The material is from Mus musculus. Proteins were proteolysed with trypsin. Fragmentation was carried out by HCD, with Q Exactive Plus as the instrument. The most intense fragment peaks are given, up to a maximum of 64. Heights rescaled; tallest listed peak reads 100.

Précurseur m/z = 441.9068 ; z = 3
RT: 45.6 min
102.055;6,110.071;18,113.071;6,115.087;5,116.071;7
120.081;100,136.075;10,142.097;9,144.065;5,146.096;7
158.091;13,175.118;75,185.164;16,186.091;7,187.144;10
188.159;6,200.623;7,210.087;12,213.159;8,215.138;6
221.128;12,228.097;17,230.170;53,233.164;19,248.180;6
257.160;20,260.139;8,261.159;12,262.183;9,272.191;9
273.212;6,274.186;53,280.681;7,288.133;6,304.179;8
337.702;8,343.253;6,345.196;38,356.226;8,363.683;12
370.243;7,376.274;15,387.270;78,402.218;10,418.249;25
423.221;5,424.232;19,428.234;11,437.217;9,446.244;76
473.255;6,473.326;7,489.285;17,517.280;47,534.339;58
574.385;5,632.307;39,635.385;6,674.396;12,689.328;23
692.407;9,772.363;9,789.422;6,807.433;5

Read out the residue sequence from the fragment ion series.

Precursor (3+) at m/z 441.9068: neutral mass 1322.699 Da.

Beginning at water plus a proton (19.018), read the y ions from the C-terminus:
y1 175.118: +156.100 = R
y2 274.186: +99.068 = V
y3 387.270: +113.084 = L/I
y4 534.339: +147.069 = F
y5 635.385: +101.046 = T
y6 692.407: +57.022 = G
y7 807.433: +115.026 = D
MH+ exceeds the last y ion by 516.27, corresponding to maybe T + W, after taking off the terminal +229.16; order not shown

The b series is read from the N-terminus and starts from a proton (1.007):
b1 345.196: +344.189 = D with the terminal +229.16
b2 446.244: +101.048 = T
b3 517.280: +71.036 = A
b4 632.307: +115.027 = D
b5 689.328: +57.021 = G

The peptide assignment is (tmt)-DTADGTFLVR, for which the calculated mass is 1322.703 Da. The mass differences alone cannot distinguish L from I.

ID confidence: very high
Annotated peaks: 120.081: immonium F | 158.091: y1-NH3 | 175.118: y1 | 185.164: LV-CO internal | 213.159: LV internal | 230.170: intact tag | 233.164: FL-CO internal | 257.160: y2-NH3 | 261.159: FL internal | 274.186: y2 | 337.702: y6-H2O 2+ | 345.196: b1 | 370.243: y3-NH3 | 387.270: y3 | 418.249: a2 | 428.234: b2-H2O | 446.244: b2 | 489.285: a3 | 517.280: b3 | 534.339: y4 | 632.307: b4 | 635.385: y5 | 674.396: y6-H2O | 689.328: b5 | 692.407: y6 | 772.363: b6-H2O | 789.422: y7-H2O | 807.433: y7